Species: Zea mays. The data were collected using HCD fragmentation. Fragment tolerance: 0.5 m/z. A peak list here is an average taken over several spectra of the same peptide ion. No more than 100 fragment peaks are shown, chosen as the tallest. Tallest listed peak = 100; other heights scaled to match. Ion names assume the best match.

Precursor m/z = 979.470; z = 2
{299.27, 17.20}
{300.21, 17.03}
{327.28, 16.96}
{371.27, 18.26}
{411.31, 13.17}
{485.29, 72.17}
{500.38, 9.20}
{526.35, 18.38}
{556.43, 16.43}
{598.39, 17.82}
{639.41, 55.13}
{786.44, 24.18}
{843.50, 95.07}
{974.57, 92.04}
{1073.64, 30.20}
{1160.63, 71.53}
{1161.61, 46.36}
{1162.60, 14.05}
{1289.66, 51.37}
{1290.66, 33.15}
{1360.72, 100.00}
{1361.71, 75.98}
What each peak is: 639.41 [y5] | 786.44 [y6] | 843.50 [y7] | 974.57 [y8] | 1073.64 [y9] | 1160.63 [y10] | 1289.66 [y11] | 1360.72 [y12] | 485.29 [b5] | 598.39 [b6] | 1161.61 [y10 iso1] | 1290.66 [y11 iso1] | 1361.71 [y12 iso1]
Best match: AAINDIAESVMGFNTNYK - confident, 99%
Calculated monoisotopic mass: 1956.9251 Da; Intensity explained: 84%; Cleavages seen: 9 of 17; Order not fixed by the main ion series: A1-D5, N14-K18